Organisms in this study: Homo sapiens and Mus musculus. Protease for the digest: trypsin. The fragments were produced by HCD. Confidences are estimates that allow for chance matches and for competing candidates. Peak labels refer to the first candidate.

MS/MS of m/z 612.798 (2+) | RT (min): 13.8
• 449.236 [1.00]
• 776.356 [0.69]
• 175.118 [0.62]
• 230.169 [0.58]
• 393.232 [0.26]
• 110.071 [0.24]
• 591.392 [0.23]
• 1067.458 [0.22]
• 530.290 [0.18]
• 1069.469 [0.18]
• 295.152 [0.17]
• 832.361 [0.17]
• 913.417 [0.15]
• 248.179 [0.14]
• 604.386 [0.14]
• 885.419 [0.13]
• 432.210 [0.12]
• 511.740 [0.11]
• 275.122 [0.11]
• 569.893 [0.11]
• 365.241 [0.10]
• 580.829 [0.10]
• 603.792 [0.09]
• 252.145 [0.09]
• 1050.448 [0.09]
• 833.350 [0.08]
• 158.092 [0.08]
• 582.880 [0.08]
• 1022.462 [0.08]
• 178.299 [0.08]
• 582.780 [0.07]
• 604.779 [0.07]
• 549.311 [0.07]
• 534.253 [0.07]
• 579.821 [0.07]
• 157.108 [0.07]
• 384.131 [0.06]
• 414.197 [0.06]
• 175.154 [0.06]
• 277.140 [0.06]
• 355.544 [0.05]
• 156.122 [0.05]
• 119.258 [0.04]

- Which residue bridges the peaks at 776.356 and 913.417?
  Gap of 137.061 observed, consistent with residue mass 137.059 for histidine (H).

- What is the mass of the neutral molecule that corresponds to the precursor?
  The calculation (m/z − 1.00728) × 2 returns 1223.581 Da.

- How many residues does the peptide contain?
  7 residues long.

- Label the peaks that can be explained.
  175.118 [y1]; 449.236 [y3]; 832.361 [y6]; 393.232 [b1]; 530.290 [b2]; 776.356 [b4]; 913.417 [b5]; 157.108 [y1-H2O]; 158.092 [y1-NH3]; 295.152 [y2-NH3]; 432.210 [y3-NH3]; 365.241 [a1]; 885.419 [a5]; 603.792 [precursor-H2O^2]; 275.122 [internal HH]; 384.131 [internal HMD]; 110.071 [immonium H]; 230.169 [intact tag]

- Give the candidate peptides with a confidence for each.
  (tmt)-YHMDHHR
Confidence: 90%

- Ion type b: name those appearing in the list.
  b1, b2, b4 and b5.

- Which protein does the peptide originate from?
  Sphingolipid delta(4)-desaturase DES1 (DEGS1, O15121, Homo sapiens), residues 127 to 133; number of other genes with the same peptide: 1.

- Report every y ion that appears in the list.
  y1, y3 and y6.